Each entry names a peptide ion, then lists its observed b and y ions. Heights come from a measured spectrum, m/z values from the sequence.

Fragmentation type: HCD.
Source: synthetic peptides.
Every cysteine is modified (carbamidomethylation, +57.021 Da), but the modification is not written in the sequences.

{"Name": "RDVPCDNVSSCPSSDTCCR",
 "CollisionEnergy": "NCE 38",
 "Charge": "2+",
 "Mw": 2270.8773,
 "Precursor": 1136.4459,
 "peakList": [[743.314, 1000, "b6"], [596.228, 820, "y4"], [272.135, 500, "b2"], [1529.578, 290, "y13"], [982.372, 210, "y8"], [175.119, 200, "y1"], [371.204, 180, "b3"], [1316.466, 130, "y11"], [1676.664, 130, "b15"], [857.357, 90, "b7"], [956.425, 90, "b8"], [1290.520, 90, "b11"], [495.180, 70, "y3"], [335.150, 50, "y2"], [1043.458, 40, "b9"], [1229.434, 40, "y10"], [628.287, 30, "b5"], [1142.402, 30, "y9"]]}

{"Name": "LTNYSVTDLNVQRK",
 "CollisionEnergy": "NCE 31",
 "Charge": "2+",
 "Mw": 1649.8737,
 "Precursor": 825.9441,
 "peakList": [[973.543, 1000, "y8"], [1159.643, 941, "y10"], [1072.611, 490, "y9"], [757.468, 451, "y6"], [718.878, 412, "y12++"], [329.182, 294, "b3"], [872.495, 294, "y7"], [769.402, 255, "y13++"], [1322.706, 255, "y11"], [661.857, 196, "y11++"], [644.384, 177, "y5"], [431.272, 157, "y3"], [1436.749, 157, "y12"], [215.139, 118, "b2"], [492.245, 98, "b4"], [530.341, 98, "y4"], [580.325, 98, "y10++"], [303.214, 78, "y2"], [579.277, 59, "b5"], [536.809, 39, "y9++"], [678.346, 39, "b6"], [752.891, 39, "b13++"], [894.420, 39, "b8"], [147.113, 20, "y1"], [487.275, 20, "y8++"]]}

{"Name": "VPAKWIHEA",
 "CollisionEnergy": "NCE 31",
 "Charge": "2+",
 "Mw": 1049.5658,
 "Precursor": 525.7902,
 "peakList": [[476.256, 1000, "y8++"], [854.452, 250, "y7"], [356.156, 220, "y3"], [655.320, 140, "y5"], [783.415, 140, "y6"], [951.505, 120, "y8"], [197.128, 80, "b2"], [469.241, 70, "y4"], [481.266, 70, "b8++"], [416.745, 40, "b7++"], [427.730, 40, "y7++"], [219.098, 30, "y2"], [582.340, 30, "b5"], [832.483, 30, "b7"], [695.424, 20, "b6"]]}

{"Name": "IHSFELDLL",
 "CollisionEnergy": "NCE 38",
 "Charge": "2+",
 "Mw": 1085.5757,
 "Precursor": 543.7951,
 "peakList": [[251.150, 1000, "b2"], [132.102, 600, "y1"], [842.404, 600, "b7"], [614.293, 580, "b5"], [338.182, 390, "b3"], [245.186, 210, "y2"], [727.377, 140, "b6"], [485.251, 110, "b4"]]}

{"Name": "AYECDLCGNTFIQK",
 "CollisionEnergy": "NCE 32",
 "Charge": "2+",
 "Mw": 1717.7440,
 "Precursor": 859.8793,
 "peakList": [[967.467, 1000, "y8"], [235.108, 940, "b2"], [807.436, 860, "y7"], [275.171, 510, "y2"], [388.255, 480, "y3"], [1195.578, 480, "y10"], [1080.551, 430, "y9"], [1355.608, 380, "y11"], [535.324, 370, "y4"], [364.150, 300, "b3"], [147.113, 290, "y1"], [636.372, 270, "y5"], [1484.651, 160, "y12"], [639.208, 120, "b5"], [750.414, 110, "y6"], [752.292, 110, "b6"], [524.181, 40, "b4"]]}

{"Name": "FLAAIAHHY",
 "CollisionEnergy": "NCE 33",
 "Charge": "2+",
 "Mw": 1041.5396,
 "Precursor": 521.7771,
 "peakList": [[782.394, 1000, "y7"], [261.160, 580, "b2"], [319.140, 510, "y2"], [182.081, 420, "y1"], [711.357, 330, "y6"], [527.236, 290, "y4"], [456.199, 270, "y3"], [640.320, 250, "y5"], [332.197, 210, "b3"], [895.478, 80, "y8"], [391.701, 70, "y7++"], [403.234, 70, "b4"], [448.243, 60, "y8++"], [320.664, 50, "y5++"], [356.182, 50, "y6++"], [724.414, 20, "b7"]]}

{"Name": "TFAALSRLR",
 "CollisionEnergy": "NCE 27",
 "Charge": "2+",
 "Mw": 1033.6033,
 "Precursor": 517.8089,
 "peakList": [[249.123, 1000, "b2"], [175.119, 844, "y1"], [786.494, 615, "y7"], [320.160, 510, "b3"], [860.499, 510, "b8"], [393.751, 438, "y7++"], [467.285, 365, "y8++"], [715.457, 354, "y6"], [531.336, 333, "y4"], [391.198, 281, "b4"], [644.420, 281, "y5"], [747.415, 250, "b7"], [358.232, 156, "y6++"], [288.203, 135, "y2"], [444.304, 42, "y3"], [504.282, 42, "b5"]]}